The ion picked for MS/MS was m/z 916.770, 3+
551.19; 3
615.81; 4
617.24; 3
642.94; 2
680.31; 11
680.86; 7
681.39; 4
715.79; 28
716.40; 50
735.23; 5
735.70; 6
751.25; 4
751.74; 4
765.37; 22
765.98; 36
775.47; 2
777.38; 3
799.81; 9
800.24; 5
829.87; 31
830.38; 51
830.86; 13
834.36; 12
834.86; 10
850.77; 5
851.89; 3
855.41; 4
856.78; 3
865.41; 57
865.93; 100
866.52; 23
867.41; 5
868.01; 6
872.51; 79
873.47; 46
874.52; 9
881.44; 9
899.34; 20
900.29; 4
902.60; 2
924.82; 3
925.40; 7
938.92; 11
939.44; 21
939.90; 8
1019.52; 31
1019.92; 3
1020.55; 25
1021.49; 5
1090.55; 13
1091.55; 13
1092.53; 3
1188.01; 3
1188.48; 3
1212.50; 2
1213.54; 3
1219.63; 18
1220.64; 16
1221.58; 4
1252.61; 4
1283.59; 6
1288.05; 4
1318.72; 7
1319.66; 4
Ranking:
- [+304.2071]-EHQSDEAEEAVEAFPGTLEEAR - near certain
Intensity explained: 43%
Bond coverage: 8 of 21
From protein: Uncharacterized protein (KY5_1143c, A0A291Q353)
Protein's organism: Streptomyces formicae
Precursor neutral mass: 2747.288 Da
Interpreted peaks: 872.51 y8, 865.41 b13++, 873.47 y8 M+1, 1019.52 y9, 829.87 b12++, 715.79 b10++, 765.37 b11++, 1219.63 y11, 1220.64 y11 M+1, 1090.55 y10, 938.92 b14++, 680.31 b9++, 1318.72 y12, 1319.66 y12 M+1, 855.41 y8-NH3, 1213.54 b8-NH3, 617.24 y5, 775.47 y7, 1212.50 b8-H2O

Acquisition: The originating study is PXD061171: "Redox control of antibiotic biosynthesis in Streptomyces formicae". The specimen is from Streptomyces formicae. Sample details: material: whole-cell biomass; medium: SFM agar; time: 5 days growth. Digestion was done with trypsin. Acquisition details: instrument Orbitrap Eclipse, fragmentation CID. Fragments were measured at unit resolution, so match them within 0.5 m/z.